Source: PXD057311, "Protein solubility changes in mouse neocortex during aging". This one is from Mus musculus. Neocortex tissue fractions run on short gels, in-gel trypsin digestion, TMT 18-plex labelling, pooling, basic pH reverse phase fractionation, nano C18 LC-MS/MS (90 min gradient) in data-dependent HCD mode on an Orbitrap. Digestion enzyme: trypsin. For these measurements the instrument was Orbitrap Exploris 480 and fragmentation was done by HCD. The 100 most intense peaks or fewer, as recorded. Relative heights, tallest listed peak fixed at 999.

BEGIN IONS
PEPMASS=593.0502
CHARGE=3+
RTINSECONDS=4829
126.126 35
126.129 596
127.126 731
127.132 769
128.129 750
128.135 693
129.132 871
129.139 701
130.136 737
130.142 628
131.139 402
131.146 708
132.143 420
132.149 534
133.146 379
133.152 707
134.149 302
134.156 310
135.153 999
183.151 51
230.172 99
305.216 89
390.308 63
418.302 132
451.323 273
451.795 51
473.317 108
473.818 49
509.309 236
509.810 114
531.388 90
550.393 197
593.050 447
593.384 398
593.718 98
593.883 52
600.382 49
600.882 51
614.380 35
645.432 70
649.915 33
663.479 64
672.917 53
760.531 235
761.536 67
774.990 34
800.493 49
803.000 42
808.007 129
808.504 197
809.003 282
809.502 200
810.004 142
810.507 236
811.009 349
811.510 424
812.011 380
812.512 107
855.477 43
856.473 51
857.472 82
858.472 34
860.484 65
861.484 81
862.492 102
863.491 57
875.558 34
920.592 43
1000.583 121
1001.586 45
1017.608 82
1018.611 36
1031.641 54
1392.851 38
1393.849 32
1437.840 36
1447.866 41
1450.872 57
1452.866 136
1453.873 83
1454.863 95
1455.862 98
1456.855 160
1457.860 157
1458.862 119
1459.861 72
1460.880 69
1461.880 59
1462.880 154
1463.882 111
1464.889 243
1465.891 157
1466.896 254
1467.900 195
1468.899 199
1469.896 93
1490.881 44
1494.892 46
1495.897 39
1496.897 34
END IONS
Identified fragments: y1 +K(+304.21) (451.323) | y2 +V (550.393) | y3 +I (663.479) | y4 +P (760.531) | y5 +D (875.558) | b1 +(+304.21)-I (418.302) | b2 +L (531.388) | b3 +N (645.432) | b5++ +TR (451.795) | b6 +D (1017.608) | b6++ (509.309) | b8++ +PI (614.380) | b6-NH3 (1000.583) | a1 (390.308) | p+++ (593.050) | intact tag (305.216) | tag reporter (126.126) | tag reporter (126.129) | tag reporter (127.126) | tag reporter (127.132) | tag reporter (128.129) | tag reporter (128.135) | tag reporter (129.132) | tag reporter (129.139) | tag reporter (130.136) | tag reporter (130.142) | tag reporter (131.139) | tag reporter (131.146) | tag reporter (132.143) | tag reporter (132.149) | tag reporter (133.146) | tag reporter (133.152) | tag reporter (134.149) | tag reporter (134.156) | tag reporter (135.153) | b6++ M+1 (509.810) | p+++ M+1 (593.384) | p+++ M+2 (593.718) | y4 M+1 (761.536) | b6-NH3 M+1 (1001.586) | b6 M+1 (1018.611)
Plausible peptides:
  (+304.21)-ILNTRDPIVK(+304.21): 0.99
Formula: C68[13C]14H143N17[15N]4O21
Error: +9.5 ppm
Matched intensity: 69%
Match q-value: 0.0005
Protein match: Armadillo repeat-containing X-linked protein 3 (Armcx3, Q8BHS6)